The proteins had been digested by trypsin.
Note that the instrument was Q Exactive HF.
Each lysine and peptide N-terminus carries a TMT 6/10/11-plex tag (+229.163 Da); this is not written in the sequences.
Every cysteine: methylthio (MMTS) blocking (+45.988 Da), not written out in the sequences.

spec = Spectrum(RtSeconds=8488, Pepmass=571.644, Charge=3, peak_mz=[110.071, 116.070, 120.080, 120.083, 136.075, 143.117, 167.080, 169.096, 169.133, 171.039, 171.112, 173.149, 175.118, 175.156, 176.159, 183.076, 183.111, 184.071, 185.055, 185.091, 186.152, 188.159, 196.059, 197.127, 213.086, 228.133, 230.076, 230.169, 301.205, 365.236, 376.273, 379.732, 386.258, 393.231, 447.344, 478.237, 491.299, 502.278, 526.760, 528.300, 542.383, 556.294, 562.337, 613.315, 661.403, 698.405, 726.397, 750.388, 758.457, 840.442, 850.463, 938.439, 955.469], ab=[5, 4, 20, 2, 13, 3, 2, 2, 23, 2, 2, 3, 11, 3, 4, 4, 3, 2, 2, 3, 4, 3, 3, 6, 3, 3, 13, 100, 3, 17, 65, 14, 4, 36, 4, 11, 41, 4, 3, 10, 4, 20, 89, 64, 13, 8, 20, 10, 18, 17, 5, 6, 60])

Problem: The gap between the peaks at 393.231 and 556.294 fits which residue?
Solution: The observed gap, 163.063, agrees with the residue mass of tyrosine (Y), 163.063.

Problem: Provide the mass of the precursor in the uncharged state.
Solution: 1711.910 Da, from (m/z − 1.00728) × 3.

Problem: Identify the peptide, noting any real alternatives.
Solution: YYGINDPVADK - confident

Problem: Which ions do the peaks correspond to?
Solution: {"immonium Y": 136.08, "int GI-CO": 143.12, "int PV-CO": 169.13, "int GI": 171.11, "int DP-CO": 185.09, "int PV": 197.13, "int DP": 213.09, "int IN": 228.13, "int ND": 230.08, "tag ion": 230.17, "a1": 365.24, "y1": 376.27, "y5^2": 379.73, "b1": 393.23, "y2": 491.30, "a2": 528.30, "b2": 556.29, "y3": 562.34, "b3": 613.32, "y4": 661.40, "a4": 698.41, "b4": 726.40, "y5": 758.46, "b5": 840.44, "b6-NH3": 938.44, "b6": 955.47}